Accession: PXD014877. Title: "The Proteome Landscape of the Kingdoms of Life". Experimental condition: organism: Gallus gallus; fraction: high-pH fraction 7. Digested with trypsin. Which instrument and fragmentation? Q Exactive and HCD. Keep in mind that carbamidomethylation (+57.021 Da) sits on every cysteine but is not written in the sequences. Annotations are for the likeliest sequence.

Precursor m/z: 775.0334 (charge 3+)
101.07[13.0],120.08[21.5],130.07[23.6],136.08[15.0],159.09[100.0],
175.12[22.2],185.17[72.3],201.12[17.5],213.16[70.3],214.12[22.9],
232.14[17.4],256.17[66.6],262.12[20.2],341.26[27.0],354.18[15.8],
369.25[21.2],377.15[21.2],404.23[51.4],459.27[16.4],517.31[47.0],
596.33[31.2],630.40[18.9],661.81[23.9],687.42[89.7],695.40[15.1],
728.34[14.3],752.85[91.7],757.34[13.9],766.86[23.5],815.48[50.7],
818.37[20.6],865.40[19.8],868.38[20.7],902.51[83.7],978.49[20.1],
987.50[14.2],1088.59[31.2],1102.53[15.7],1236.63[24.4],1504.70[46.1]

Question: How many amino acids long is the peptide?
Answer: It has 20 residues.

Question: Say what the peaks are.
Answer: Q immonium (101.07); F immonium (120.08); Y immonium (136.08); y1 (175.12); a2 (185.17); b2 (213.16); y2 (232.14); int NFD (377.15); y4 (459.27); y5 (596.33); y13++ (752.85); y14++ (818.37); y8 (987.50); y9 (1102.53); y13 (1504.70)

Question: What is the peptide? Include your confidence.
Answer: LVVNFDMPSSMDEYVHQVGR
How sure: confident, 99%

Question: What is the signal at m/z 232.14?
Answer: What appears at m/z 232.14 is y2, namely the last 2 residues (GR), charge 1+.

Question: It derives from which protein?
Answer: Probable ATP-dependent RNA helicase DDX59 (Ddx59, Q9DBN9, Mus musculus), residues 516 to 535 (not unique: other genes encoding it, 4).

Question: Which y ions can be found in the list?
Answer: y1, y2, y4, y5, y8, y9, y13 and y14.